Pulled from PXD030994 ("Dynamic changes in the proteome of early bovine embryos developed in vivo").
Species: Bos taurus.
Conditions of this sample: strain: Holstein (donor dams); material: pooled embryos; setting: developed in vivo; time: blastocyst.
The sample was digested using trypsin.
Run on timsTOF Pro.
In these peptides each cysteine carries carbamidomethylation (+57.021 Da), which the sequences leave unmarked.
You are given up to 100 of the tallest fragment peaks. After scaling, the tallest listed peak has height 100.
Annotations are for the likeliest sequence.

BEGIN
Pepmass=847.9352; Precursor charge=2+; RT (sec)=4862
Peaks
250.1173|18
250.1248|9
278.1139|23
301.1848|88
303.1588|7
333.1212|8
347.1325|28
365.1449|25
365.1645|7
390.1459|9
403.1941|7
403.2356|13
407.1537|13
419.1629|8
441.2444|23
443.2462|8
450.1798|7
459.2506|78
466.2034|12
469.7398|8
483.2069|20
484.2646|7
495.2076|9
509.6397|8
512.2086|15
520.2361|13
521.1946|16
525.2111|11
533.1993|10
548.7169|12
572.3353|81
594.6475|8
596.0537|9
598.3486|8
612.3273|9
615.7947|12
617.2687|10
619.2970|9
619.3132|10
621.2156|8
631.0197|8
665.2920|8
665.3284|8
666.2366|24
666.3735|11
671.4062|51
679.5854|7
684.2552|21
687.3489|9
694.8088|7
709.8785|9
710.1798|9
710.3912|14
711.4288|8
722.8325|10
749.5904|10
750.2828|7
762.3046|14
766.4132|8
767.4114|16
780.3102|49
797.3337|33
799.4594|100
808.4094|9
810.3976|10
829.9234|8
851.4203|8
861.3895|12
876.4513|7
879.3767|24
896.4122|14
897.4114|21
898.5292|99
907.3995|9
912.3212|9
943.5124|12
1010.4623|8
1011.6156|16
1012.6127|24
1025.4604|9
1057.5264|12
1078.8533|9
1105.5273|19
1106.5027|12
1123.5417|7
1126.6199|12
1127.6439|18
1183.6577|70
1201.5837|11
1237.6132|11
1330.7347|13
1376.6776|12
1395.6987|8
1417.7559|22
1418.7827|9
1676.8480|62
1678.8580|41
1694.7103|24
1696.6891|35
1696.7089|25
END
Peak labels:
301.1848 y3
459.2506 y5
572.3353 y6
671.4062 y7
799.4594 y8
898.5292 y9
1011.6156 y10
1126.6199 y11
1183.6577 y12
1330.7347 y13
1417.7559 y14
766.4132 y15^2
278.1139 b2
365.1449 b3
512.2086 b4
684.2552 b6
797.3337 b7
896.4122 b8
1123.5417 b10
441.2444 y5-H2O
347.1325 b3-H2O
666.2366 b6-H2O
780.3102 b7-NH3
879.3767 b8-NH3
1105.5273 b10-H2O
1106.5027 b10-NH3
1376.6776 b13-H2O
250.1173 a2
407.1537 SFGD internal
Match: YNSFGDLVQVLGTPGK
Certainty: very strong
Chemical formula: C77H119N19O24
Calculated monoisotopic mass: 1693.8675 Da
Mass error: -6.9 ppm
Share of listed intensity explained: 54%
Cleavages seen: 12 of 15
Protein match: NHL repeat-containing protein 3 (NHLRC3, A0A3Q1LRT0)
Location: 140-155
Taxon: Bos taurus
Order not shown by the fragments: G12-T13, P14-K16